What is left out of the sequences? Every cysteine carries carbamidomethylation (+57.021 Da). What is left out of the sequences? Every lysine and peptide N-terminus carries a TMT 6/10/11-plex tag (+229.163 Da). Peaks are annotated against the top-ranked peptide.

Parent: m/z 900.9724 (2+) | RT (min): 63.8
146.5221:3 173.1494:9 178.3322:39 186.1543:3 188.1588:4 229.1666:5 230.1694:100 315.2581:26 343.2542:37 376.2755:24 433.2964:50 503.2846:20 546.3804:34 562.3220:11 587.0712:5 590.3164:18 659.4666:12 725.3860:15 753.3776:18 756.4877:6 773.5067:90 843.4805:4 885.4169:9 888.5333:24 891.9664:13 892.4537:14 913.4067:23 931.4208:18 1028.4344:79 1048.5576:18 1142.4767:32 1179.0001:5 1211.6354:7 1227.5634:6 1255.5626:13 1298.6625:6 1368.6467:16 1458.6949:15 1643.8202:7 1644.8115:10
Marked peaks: {"y1": 376.28, "y2": 433.30, "y3": 546.38, "y4": 659.47, "y5": 773.51, "y6": 888.53, "y7": 1048.56, "y8": 1211.64, "y9": 1298.66, "y10": 1458.69, "b1": 343.25, "b2": 503.28, "b3": 590.32, "b4": 753.38, "b5": 913.41, "b6": 1028.43, "b7": 1142.48, "b8": 1255.56, "b9": 1368.65, "y5-NH3": 756.49, "a1": 315.26, "a3": 562.32, "a4": 725.39, "a5": 885.42, "a8": 1227.56, "precursor-H2O++": 891.97, "precursor-NH3++": 892.45, "cleaved tag": 230.17}
Peptide candidates:
- ICSYCN[Deamidated]NILGK	0.99
Modified residues: deamidation on N6 | Calculated mass: 1799.9316 Da | Protein match: LIM domain only protein 7 (LMO7, Q8WWI1) | Protein positions: 1613-1623 | Organism: Homo sapiens

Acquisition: The sample was sourced from Homo sapiens. Sample details: material: cultured cells. Proteins were proteolysed with trypsin. The mass spectrometer used was Orbitrap Fusion Lumos, with HCD as the fragmentation method.